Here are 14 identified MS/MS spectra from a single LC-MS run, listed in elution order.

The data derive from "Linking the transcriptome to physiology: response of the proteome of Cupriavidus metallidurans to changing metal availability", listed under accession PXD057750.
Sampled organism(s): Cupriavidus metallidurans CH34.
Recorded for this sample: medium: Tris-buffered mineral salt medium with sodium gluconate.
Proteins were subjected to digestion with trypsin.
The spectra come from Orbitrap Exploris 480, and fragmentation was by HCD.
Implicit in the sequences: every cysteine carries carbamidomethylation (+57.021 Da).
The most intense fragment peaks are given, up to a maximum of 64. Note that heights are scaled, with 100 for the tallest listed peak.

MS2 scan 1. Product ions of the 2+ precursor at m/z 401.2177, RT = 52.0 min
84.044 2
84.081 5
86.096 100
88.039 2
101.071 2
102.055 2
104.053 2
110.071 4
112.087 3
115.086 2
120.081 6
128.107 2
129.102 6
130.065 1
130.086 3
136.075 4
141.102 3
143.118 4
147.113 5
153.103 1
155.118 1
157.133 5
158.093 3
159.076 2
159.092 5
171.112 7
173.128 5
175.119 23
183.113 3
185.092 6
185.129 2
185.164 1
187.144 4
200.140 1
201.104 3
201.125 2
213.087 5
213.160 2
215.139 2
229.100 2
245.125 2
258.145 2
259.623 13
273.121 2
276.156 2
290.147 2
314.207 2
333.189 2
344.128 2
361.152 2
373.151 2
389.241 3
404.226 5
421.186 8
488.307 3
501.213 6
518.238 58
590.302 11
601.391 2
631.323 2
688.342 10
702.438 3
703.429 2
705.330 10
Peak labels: immonium L/I 86.096, immonium D 88.039, immonium M 104.053, immonium R-NH3 112.087, a2 143.118, b2-H2O 153.103, y1-NH3 158.093, b2 171.112, y1 175.119, int. PM-CO 201.104, int. PM 229.100, y4++ 259.623, y2-NH3 273.121, y2 290.147, int. PMD 344.128, y3 421.186, y4-NH3 501.213, y4 518.238, y5 631.323, y6 688.342
Top hit: LGIPMDR, probability 0.99

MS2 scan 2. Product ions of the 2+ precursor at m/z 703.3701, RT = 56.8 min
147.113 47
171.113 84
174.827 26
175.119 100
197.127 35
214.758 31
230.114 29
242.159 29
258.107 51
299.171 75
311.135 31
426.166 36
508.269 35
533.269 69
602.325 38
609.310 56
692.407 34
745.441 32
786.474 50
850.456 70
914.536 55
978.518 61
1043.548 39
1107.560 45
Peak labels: y1 147.113, b2 171.113, int. ASA 230.114, int. QE 258.107, b3 299.171, y12-H2O++ 609.310, y6 692.407, y7-H2O 745.441, y8-CH4SO 786.474, y8 850.456, y10 978.518, y11 1107.560
Top hit: AVQEGASAALTM[+15.9949]IK, probability 0.90

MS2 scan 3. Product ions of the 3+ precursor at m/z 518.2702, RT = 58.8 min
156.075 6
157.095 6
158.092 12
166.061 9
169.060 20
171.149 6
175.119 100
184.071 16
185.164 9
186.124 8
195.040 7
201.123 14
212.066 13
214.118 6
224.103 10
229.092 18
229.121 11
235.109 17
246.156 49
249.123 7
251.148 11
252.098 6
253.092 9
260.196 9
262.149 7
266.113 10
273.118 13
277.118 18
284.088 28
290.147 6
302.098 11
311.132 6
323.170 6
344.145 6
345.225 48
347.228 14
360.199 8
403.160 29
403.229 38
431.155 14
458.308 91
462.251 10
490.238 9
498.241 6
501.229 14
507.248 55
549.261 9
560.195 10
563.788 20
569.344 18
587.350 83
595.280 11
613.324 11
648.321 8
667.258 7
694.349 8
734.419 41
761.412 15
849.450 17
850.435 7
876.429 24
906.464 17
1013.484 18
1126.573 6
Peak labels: b2-NH3 212.066, b2 229.092, y2 260.196, b3-NH3 311.132, y3 347.228, y4 462.251, y9-H2O++ 498.241, y9++ 507.248, y10++ 563.788, b11-NH3++ 595.280, y11++ 613.324, y8 876.429, y9 1013.484, y10 1126.573
Top hit: NNVVIHDGELDSLK, probability 0.99
Probable second peptide in the scan: EGDFELVAR/2 at m/z 518.26, with y1 175.119, y2 246.156, b3 302.098, y3 345.225, y4 458.308, y5 587.350, y6 734.419, y7 849.450, y8 906.464

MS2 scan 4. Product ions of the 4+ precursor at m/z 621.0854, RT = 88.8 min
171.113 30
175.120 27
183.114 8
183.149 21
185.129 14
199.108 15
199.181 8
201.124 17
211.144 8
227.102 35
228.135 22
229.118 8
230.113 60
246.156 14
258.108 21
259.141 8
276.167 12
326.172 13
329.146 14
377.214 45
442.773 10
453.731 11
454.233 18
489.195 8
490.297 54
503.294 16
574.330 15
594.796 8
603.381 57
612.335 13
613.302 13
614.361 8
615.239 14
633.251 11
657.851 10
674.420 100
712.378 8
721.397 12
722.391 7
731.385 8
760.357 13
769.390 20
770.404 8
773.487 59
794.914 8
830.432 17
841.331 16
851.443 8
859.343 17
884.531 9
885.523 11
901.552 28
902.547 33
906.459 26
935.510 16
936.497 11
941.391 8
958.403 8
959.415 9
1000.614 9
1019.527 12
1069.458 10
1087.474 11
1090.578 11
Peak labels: b2 171.113, y1 175.120, y2 246.156, y8++ 453.731, b7 612.335, y12-NH3++ 657.851, y6 712.378, y7 769.390, y14++ 794.914, y15++ 830.432, y8 906.459, y17++ 935.510, y10 1090.578
Top hit: VAAGEALPLAQEQLAIHGHSLEAR, probability 0.90

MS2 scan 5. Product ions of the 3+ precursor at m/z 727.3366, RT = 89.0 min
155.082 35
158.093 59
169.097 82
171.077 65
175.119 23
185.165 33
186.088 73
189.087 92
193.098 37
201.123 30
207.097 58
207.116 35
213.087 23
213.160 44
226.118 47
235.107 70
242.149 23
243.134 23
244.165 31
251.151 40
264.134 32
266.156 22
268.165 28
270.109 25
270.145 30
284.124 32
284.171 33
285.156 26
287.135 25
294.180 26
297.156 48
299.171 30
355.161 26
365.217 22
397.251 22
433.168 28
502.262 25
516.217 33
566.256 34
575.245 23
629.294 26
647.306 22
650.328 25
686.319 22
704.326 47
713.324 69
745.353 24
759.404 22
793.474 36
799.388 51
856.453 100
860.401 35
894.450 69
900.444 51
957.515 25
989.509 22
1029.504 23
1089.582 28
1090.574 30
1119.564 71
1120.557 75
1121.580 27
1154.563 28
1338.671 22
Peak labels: b2 251.151, y2 284.171, y3 397.251, b5 566.256, b6 713.324, y7 799.388, b7 860.401, y8 900.444, y9-H2O 1029.504
Top hit: LHEDAFFADSFTSEADLHK, probability 0.90

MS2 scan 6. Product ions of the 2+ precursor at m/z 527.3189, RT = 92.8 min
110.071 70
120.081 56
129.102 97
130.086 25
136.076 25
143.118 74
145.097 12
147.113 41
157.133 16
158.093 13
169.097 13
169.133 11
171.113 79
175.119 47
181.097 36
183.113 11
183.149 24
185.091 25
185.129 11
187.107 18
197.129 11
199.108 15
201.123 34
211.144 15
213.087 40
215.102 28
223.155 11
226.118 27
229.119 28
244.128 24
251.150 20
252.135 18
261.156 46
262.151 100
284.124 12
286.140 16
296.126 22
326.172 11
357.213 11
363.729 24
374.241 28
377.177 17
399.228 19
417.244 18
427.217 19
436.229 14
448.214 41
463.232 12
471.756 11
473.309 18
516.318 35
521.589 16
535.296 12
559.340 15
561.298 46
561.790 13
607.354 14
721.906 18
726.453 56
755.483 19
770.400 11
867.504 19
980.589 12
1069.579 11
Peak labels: y1-H2O 129.102, y1-NH3 130.086, y1 147.113, a2 187.107, b2 215.102, y7++ 363.729, y4 417.244, y5 516.318, y7 726.453
Top hit: VDIPIVGNVK, probability 0.90
Probable second peptide in the scan: LGLDPTAPDIHLGHTVVLNK/4 at m/z 528.30, with b2 171.113, y2 261.156, y3 374.241, y4 473.309, y8 867.504, y9 980.589

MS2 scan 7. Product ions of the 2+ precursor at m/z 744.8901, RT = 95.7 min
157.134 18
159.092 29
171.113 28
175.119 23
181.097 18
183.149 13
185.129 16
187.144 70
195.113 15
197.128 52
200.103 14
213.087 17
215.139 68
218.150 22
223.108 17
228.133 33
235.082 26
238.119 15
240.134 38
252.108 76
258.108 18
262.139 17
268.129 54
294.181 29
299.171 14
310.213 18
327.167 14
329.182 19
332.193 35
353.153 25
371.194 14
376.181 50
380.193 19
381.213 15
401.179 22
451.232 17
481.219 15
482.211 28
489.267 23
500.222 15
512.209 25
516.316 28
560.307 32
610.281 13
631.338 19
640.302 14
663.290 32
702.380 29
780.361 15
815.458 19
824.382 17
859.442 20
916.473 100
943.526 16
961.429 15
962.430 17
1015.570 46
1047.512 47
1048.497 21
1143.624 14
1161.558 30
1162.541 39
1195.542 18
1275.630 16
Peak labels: a2 187.144, b2-H2O 197.128, b2 215.139, int. GLG 228.133, int. GEA 258.108, y2 262.139, int. AIN 299.171, b3-H2O 310.213, int. TLN 329.182, int. LGEA 371.194, y3 376.181, y4 489.267, y5 560.307, y9 916.473, y10 1047.512, y11 1161.558
Top hit: ITLNMGLGEAINDK, probability 0.99

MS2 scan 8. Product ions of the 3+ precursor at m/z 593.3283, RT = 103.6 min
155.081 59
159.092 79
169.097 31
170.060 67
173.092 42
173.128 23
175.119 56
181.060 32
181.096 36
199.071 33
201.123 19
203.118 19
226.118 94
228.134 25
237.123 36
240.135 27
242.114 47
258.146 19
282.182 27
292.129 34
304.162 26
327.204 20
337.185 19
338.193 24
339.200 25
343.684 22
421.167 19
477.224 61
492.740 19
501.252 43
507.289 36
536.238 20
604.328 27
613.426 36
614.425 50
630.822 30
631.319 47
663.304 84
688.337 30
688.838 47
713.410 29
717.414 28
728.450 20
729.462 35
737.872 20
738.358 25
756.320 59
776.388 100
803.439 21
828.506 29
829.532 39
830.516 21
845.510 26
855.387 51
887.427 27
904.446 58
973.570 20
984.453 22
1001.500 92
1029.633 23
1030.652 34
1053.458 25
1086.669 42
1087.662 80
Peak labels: b2-H2O 155.081, b2 173.092, y2-NH3 258.146, y5 604.328, b6-H2O 688.337, y12-NH3++ 713.410, y6 717.414, y13++ 803.439, y7 845.510, y8 973.570
Top hit: ATYQEIVQKISELQK, probability 0.90
Probable second peptide in the scan: WPQLWGMNR/2 at m/z 594.29, with y1 175.119, y4 477.224, y5 663.304, y6 776.388, y7 904.446, y8 1001.500

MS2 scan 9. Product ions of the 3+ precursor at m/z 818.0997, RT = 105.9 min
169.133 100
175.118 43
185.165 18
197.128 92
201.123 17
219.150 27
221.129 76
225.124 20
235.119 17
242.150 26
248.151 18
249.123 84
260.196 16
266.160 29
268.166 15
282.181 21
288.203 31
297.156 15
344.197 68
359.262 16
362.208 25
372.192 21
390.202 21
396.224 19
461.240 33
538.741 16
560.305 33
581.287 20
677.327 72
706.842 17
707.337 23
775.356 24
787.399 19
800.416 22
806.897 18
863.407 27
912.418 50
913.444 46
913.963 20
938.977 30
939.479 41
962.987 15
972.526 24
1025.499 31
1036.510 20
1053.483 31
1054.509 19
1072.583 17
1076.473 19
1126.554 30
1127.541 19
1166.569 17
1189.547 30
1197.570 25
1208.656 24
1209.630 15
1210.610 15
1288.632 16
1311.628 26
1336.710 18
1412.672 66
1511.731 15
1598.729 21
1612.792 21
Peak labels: y1 175.118, int. APV 268.166, b3 282.181, y2 288.203, int. PVF 344.197, y12++ 706.842, y6 775.356, y14++ 806.897, y7 912.418, y17++ 913.444, y18++ 962.987, y8 1025.499, y19++ 1036.510, y9 1126.554, y10 1197.570, y11 1311.628, y12 1412.672, y13 1511.731, y14 1612.792
Top hit: LAPVFVGGVTVTNATLHNEDEIR, probability 0.99

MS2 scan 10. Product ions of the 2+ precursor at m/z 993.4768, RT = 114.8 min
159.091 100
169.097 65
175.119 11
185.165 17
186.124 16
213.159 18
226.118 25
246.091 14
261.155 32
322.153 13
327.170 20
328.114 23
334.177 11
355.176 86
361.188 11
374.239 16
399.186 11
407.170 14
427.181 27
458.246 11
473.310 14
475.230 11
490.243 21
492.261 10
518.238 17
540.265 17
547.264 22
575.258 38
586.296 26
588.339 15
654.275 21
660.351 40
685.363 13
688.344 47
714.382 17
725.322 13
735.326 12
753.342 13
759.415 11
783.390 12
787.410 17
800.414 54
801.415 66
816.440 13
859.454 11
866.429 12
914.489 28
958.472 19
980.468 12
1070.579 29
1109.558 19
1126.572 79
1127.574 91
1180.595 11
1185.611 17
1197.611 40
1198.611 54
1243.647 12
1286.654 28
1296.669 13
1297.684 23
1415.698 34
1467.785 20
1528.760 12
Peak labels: y1 175.119, y3 361.188, y5 586.296, y6 685.363, y14 1528.760
Top hit: FFYNADGEMLIVPQEGR, probability 0.90

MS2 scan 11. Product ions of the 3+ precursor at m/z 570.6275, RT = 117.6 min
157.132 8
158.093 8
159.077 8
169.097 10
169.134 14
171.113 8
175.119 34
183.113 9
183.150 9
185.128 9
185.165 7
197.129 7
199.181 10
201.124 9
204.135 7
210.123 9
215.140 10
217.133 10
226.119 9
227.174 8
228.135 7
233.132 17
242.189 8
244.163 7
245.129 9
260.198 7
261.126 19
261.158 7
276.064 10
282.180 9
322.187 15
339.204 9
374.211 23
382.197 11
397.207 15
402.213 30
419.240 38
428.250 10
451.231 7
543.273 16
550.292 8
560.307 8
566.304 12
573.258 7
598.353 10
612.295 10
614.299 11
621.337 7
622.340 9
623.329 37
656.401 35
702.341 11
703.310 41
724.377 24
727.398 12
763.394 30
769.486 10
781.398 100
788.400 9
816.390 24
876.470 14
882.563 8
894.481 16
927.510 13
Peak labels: int. LA-CO 157.132, y1-NH3 158.093, int. GT 159.077, int. IG 171.113, y1 175.119, int. LA 185.128, int. LI-CO 199.181, y3++ 210.123, int. FP-CO 217.133, b2-H2O 226.119, int. LI 227.174, int. FP 245.129, int. DC 276.064, y2 322.187, b3-H2O 339.204, y7-H2O++ 382.197, y3-NH3 402.213, y3 419.240, b4 428.250, b5 543.273, y4 566.304, y5 623.329, b6 703.310, y6 724.377, y7-H2O 763.394, y7 781.398, a7 788.400, b7 816.390, y8-H2O 876.470, y8 894.481
Top hit: DKLADCLIGTGFPFR, probability 0.99

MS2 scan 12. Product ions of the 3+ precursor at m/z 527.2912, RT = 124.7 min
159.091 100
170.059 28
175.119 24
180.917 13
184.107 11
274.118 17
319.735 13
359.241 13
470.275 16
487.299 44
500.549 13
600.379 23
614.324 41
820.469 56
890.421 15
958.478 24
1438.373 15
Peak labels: y1 175.119, y3 359.241, y4-NH3 470.275, y4 487.299, y5 600.379, y7 820.469
Top hit: QSLFGNIGYLQAIR, probability 0.90

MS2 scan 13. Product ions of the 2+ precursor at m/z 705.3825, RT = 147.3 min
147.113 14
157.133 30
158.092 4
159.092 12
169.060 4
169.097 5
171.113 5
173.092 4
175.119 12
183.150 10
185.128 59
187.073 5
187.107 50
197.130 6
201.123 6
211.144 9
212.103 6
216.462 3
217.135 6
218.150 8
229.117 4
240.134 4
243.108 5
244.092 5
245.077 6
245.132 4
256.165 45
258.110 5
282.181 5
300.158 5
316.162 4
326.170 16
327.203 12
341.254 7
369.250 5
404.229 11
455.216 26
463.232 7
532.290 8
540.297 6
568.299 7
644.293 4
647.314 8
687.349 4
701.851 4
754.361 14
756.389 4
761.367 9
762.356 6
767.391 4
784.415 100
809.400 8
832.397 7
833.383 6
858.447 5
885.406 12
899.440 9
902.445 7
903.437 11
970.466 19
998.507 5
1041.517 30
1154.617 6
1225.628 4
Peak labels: a2 157.133, y1-NH3 158.092, y1 175.119, b2 185.128, int. AD 187.073, b3 256.165, int. AAD 258.110, int. AAIA 327.203, a4 341.254, b4 369.250, int. PFAF 463.232, y4 540.297, y6-NH3 767.391, y6 784.415, y7 899.440, y8 970.466, y9 1041.517, y11 1225.628
Top hit: LAAIAADPFAFFR, probability 0.99

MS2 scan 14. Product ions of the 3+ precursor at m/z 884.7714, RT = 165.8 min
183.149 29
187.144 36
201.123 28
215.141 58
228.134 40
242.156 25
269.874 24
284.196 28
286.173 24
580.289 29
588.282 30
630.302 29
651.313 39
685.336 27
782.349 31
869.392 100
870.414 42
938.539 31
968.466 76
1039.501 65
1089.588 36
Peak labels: a2 187.144, b2 215.141, int. VQ 228.134, int. GLL 284.196, y5 580.289, y6 651.313, y7 782.349, y8 869.392, y9 968.466, y10 1039.501
Top hit: TLVGLLDWNMDVQQAVSMANFGSR, probability 0.90